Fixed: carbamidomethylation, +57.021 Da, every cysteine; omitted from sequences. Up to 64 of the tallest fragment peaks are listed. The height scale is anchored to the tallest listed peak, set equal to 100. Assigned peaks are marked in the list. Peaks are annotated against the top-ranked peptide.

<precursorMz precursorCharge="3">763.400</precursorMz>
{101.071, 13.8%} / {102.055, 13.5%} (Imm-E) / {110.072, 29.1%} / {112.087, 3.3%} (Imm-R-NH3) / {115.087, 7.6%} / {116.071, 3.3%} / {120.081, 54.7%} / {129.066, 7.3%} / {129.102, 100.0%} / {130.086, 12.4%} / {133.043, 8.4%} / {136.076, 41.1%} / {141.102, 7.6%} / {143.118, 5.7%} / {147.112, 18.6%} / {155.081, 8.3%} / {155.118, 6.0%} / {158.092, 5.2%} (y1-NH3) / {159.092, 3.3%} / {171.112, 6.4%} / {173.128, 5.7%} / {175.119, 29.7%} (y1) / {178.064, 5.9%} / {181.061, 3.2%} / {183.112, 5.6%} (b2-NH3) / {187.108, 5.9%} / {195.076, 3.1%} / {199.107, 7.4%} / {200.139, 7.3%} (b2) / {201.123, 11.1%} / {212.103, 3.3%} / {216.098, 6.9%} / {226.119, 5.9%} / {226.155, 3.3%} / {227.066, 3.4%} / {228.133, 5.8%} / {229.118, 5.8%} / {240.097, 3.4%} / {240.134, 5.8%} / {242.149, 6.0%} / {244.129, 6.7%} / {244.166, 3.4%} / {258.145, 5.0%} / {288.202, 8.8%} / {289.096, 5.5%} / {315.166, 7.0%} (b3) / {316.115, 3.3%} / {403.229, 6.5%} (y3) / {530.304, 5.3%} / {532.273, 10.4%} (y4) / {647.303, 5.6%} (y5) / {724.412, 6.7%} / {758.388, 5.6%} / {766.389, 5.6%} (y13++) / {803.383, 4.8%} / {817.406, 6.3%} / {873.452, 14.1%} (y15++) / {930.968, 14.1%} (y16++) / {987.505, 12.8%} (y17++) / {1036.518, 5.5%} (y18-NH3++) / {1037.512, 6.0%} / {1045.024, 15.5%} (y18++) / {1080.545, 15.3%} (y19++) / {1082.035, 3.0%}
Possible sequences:
1) KADIDLTKRAGELTEDEVER 99%
Theoretical neutral mass: 2287.1656 Da | Cleavages seen: 10 of 19 | Source protein: Small ribosomal subunit protein uS13 (RPS18, P62269) | Position in protein: 47-66 | Taxon: Homo sapiens | Neutral mass: 2287.178 Da

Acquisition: In terms of species, the sample is from Homo sapiens. Digestion: trypsin. Which fragmentation method? HCD.